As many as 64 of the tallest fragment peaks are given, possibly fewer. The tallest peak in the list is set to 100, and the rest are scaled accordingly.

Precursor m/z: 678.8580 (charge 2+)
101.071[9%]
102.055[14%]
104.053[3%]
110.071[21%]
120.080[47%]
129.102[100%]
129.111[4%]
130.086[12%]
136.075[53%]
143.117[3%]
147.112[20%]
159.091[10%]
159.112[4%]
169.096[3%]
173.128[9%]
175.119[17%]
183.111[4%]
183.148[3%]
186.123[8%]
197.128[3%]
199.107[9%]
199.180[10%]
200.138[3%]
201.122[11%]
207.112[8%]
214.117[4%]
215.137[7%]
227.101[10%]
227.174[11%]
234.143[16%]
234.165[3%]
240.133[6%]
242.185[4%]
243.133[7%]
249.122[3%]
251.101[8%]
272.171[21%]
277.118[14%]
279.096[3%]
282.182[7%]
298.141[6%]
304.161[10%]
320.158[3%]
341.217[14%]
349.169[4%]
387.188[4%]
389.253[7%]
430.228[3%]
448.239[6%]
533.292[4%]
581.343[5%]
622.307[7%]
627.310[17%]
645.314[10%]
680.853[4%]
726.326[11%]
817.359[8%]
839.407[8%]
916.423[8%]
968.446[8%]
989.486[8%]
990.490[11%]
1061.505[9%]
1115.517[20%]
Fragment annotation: y1 +K 147.112 | y2 +S 234.143 | y3 +D 349.169 | y4 +V 448.239 | y6 +YD 726.326 | y7 +I 839.407 | y8 +E 968.446 | y9 +F 1115.517 | y10(2+) +K 622.307 | b2 +LK 242.185 | b3 +F 389.253 | y1-H2O 129.102 | y1-NH3 130.086 | y4-H2O 430.228 | E immonium 102.055 | F immonium 120.080 | Y immonium 136.075
Likeliest peptide: LKFEIYDVDSK
Assignment confidence: 99%
Elemental formula: C63H97N13O20
Monoisotopic mass: 1355.6973 Da
Mass error: +3.1 ppm
Share of listed intensity explained: 48%
Cleavages seen: 9 of 10
Taxon: Mytilus edulis

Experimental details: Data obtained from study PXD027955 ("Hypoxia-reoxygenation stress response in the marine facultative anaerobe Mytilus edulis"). The sample was prepared from Mytilus edulis. Sample conditions: material: digestive gland mitochondria; extract: phosphoprotein enrichment; treatment: normoxic control. Peptides were produced with trypsin as the protease. Acquisition was done on Q Exactive.